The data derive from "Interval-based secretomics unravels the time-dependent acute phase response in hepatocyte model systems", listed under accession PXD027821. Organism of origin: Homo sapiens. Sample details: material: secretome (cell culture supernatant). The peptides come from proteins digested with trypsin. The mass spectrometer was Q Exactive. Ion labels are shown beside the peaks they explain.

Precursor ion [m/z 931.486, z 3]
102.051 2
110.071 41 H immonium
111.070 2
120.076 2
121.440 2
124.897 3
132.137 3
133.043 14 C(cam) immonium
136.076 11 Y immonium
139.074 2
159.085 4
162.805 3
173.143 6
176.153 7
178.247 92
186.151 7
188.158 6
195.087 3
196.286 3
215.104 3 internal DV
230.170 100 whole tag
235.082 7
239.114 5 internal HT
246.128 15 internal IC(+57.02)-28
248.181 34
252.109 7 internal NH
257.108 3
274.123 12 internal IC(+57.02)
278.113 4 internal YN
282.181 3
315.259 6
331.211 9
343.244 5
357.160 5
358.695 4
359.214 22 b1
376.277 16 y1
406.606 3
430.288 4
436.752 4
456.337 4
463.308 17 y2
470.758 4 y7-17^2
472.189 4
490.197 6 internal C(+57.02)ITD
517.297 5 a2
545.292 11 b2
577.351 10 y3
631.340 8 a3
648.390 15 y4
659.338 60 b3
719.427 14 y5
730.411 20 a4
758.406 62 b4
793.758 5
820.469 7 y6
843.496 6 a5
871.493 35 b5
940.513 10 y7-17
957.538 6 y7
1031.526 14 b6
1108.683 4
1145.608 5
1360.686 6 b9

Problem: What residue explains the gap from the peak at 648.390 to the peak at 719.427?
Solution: The observed gap, 71.037, agrees with the residue mass of alanine (A), 71.037.

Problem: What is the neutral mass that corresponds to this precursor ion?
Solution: 2791.436 Da. Working: subtract the proton mass 1.00728 from the m/z, then multiply by 3.

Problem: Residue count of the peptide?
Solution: 20 residues in total.

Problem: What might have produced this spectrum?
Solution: (+229.16)-EWNVIC(+57.02)ITDVVYNHTAANSK(+229.16) [0.99]

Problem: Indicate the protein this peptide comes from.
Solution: Glycogen debranching enzyme (AGL, P35573), residues 207 to 226.